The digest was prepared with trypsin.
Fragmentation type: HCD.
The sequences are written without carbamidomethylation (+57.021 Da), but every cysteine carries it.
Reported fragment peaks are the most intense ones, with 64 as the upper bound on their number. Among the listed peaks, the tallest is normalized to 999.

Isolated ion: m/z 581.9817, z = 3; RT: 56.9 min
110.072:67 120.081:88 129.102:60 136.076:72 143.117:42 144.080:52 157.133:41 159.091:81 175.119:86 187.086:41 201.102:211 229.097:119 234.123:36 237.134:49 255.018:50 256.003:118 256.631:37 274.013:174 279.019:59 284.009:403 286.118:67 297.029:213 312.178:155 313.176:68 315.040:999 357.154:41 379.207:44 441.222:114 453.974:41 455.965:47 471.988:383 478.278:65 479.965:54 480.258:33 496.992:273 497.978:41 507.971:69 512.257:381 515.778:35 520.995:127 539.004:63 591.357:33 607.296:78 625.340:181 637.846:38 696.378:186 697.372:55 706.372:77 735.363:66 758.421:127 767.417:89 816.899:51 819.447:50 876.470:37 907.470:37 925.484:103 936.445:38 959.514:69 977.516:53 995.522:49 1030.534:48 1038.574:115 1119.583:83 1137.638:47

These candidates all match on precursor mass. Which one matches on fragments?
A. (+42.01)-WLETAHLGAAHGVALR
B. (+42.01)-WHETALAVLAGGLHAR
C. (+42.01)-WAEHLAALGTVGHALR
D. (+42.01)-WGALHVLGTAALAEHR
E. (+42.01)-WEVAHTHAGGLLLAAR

Pick D, (+42.01)-WGALHVLGTAALAEHR.

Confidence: secure
Ions assigned:
mz,ion
175.119,y1
312.178,y2
441.222,y3
512.257,y4
256.631,y4++
625.340,y5
313.176,y5++
696.378,y6
767.417,y7
925.484,y9
1038.574,y10
1137.638,y11
637.846,y12++
758.421,y15++
229.097,b1
286.118,b2
357.154,b3
607.296,b5
706.372,b6
819.447,b7
876.470,b8
977.516,b9
1119.583,b11
907.470,y9-H2O
959.514,b9-H2O
480.258,b9-H2O++
1030.534,b10-H2O
515.778,b10-H2O++
201.102,a1
237.134,int(HV)
379.207,int(GALH)
110.072,H immonium
159.091,W immonium